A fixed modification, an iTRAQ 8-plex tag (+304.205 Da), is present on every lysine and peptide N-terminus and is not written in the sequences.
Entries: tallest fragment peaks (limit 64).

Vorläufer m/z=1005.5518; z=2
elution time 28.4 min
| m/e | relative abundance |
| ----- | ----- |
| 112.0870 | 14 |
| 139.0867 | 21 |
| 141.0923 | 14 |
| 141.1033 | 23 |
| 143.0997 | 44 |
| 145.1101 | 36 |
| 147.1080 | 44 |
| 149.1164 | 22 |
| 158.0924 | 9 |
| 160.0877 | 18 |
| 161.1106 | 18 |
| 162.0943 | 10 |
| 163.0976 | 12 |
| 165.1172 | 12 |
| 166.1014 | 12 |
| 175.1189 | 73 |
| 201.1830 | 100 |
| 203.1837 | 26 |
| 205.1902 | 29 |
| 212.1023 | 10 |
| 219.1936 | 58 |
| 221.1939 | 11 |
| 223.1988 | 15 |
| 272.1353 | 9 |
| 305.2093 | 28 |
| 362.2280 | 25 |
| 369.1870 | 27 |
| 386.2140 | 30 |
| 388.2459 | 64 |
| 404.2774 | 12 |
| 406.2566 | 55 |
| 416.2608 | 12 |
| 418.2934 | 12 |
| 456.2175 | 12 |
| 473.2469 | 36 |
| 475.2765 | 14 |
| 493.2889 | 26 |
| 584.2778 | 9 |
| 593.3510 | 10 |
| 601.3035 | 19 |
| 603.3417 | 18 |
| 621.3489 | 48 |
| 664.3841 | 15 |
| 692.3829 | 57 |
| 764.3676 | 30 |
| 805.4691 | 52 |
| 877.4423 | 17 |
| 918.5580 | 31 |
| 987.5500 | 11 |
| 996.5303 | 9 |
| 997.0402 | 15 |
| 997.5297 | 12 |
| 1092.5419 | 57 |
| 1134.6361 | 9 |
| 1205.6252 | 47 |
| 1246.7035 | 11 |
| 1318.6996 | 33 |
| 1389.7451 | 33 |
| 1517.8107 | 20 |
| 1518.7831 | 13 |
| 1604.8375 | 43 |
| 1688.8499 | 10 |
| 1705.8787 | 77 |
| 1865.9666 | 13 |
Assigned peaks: 112.0870 [immonium R-17] | 158.0924 [y1-17] | 175.1189 [y1] | 212.1023 [int. PN] | 272.1353 [y2-17] | 305.2093 [intact tag] | 369.1870 [y3-17] | 386.2140 [y3] | 406.2566 [b1] | 456.2175 [y4-17] | 473.2469 [y4] | 475.2765 [b2-18] | 493.2889 [b2] | 584.2778 [y5-17] | 593.3510 [a3] | 601.3035 [y5] | 603.3417 [b3-18] | 621.3489 [b3] | 692.3829 [b4] | 764.3676 [y6] | 805.4691 [b5] | 877.4423 [y7] | 918.5580 [b6] | 997.0402 [prec-17^2] | 1092.5419 [y9] | 1205.6252 [y10] | 1318.6996 [y11] | 1389.7451 [y12] | 1517.8107 [y13] | 1604.8375 [y14]
Best hit: TSQALLSQLYQSPNR (very strong)
PTMs: only the fixed ones
Elemental formula: C80[13C]7H144N25[15N]O28
Intensity explained: 52%
Backbone bonds with an ion: 12 of 14

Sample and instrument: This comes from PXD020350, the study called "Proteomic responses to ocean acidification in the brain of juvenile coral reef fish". Sample: Acanthochromis polyacanthus. Recorded for this sample: material: whole brain; time: juvenile, 5 weeks old; extract: protein, tryptic peptides, SCX fractionated; mixed channels: control and elevated CO2 (short-term, long-term, inter-generational) for sensitive and tolerant parental phenotypes. Digestion protease: trypsin. The spectra were recorded on Q Exactive HF.